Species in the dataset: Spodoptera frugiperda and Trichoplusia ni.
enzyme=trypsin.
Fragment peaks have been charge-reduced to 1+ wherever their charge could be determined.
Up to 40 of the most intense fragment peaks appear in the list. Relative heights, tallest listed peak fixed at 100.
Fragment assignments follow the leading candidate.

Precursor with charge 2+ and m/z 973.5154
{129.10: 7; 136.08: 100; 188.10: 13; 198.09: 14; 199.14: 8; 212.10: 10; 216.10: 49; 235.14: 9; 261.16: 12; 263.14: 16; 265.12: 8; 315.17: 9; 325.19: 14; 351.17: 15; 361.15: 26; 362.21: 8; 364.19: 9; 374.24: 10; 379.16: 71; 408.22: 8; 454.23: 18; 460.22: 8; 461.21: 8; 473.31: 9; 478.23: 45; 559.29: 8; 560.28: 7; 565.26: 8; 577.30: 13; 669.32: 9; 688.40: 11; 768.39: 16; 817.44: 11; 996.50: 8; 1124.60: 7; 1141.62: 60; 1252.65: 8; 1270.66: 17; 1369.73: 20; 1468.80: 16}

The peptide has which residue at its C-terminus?
K, that is, lysine.

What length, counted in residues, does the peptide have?
Length: 17 residues.

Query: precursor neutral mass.
Multiplying (m/z − 1.00728) by 2 gives a neutral mass of 1945.016 Da.

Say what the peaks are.
261.16 (y2); 374.24 (y3); 473.31 (y4); 688.40 (y6); 817.44 (y7); 1141.62 (y10); 1270.66 (y11); 1369.73 (y12); 1468.80 (y13); 216.10 (b2); 379.16 (b3); 478.23 (b4); 577.30 (b5); 129.10 (y1-18); 1124.60 (y10-17); 1252.65 (y11-18); 198.09 (b2-18); 361.15 (b3-18); 460.22 (b4-18); 461.21 (b4-17); 559.29 (b5-18); 560.28 (b5-17); 188.10 (a2); 351.17 (a3); 199.14 (internal-VV); 212.10 (internal-PN); 235.14 (internal-YV-28); 263.14 (internal-YV); 265.12 (internal-TY); 315.17 (internal-SQV); 325.19 (internal-PNI); 362.21 (internal-YVV); 364.19 (internal-TYV); 454.23 (internal-EPNI); 669.32 (internal-PNIESQ); 136.08 (imm(Y))

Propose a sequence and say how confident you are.
NTYVVVEPNIESQVLNK (very strong)